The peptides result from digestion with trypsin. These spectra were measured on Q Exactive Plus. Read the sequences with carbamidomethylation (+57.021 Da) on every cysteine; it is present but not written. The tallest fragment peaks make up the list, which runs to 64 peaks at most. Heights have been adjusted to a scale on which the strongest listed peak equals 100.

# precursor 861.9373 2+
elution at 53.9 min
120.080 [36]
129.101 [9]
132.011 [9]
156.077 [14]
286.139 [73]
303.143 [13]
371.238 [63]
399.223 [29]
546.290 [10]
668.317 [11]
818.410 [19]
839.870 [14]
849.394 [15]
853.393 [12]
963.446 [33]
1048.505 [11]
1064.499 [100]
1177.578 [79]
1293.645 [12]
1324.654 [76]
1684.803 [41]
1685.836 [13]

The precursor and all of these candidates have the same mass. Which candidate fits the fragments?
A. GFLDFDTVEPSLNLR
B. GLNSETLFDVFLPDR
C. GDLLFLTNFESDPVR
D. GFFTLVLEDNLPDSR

C, i.e. GDLLFLTNFESDPVR. Match counts for b and y ions: 0 for A, 0 for B, 9 for C and 0 for D.

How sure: 99%
Fragment ions: 120.080 -> immonium F, 286.139 -> b3, 371.238 -> y3, 399.223 -> b4, 546.290 -> b5, 849.394 -> y7, 963.446 -> y8, 1064.499 -> y9, 1177.578 -> y10, 1324.654 -> y11